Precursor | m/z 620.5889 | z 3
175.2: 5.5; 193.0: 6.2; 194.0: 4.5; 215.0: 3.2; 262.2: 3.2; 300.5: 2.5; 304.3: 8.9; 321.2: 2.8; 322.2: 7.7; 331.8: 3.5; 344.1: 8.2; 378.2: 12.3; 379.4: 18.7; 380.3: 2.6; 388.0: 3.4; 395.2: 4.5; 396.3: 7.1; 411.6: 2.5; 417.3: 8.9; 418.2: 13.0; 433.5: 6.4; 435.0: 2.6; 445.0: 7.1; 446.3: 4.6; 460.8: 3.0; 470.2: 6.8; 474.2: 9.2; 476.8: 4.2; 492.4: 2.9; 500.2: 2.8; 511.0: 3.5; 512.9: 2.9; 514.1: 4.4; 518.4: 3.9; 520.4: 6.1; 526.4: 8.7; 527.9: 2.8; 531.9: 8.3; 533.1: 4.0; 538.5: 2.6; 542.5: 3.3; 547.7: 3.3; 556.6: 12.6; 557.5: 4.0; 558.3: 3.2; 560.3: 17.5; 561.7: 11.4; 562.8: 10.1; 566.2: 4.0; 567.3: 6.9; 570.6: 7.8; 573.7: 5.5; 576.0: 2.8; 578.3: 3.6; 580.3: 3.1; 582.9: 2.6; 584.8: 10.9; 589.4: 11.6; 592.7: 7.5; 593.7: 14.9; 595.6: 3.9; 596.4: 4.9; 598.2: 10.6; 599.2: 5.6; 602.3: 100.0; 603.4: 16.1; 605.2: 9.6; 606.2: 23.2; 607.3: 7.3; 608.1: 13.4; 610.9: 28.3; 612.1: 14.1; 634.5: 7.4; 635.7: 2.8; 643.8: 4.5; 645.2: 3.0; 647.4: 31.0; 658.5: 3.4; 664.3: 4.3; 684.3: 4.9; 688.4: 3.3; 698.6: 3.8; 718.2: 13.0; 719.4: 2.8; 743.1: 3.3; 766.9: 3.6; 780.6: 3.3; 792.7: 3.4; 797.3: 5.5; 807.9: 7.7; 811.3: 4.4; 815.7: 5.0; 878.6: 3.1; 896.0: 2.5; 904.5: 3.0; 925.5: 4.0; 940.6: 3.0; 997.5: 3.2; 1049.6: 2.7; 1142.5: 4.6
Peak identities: y6 at 647.4, y7 +A at 718.2, b6 at 797.3, b7 +Q at 925.5, b9 +GC(+57.02) at 1142.5, b10-18^2 at 598.2, a5 at 606.2, y11-17^2 or y11-18^2 at 605.2
Leading candidate: TPC(+57.02)QFYQGC(+57.02)AGGC(+57.02)EPK
Conf.: 90%
Error: +0.6 ppm; Intensity explained: 13%; Backbone bonds with an ion: 4 of 15; Neutral mass: 1858.745 Da

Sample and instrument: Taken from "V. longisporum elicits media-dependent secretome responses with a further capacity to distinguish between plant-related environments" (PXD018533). Species: Verticillium longisporum. Conditions of this sample: strain: Vl43; material: culture supernatant (exoproteome); medium: simulated xylem medium; time: 4 days in test medium after 4 days pre-culture. Protease: trypsin. The mass spectrometer used was LTQ Orbitrap Velos, with CID as the fragmentation method. Fragment masses are of low resolution, good to about 0.5 m/z.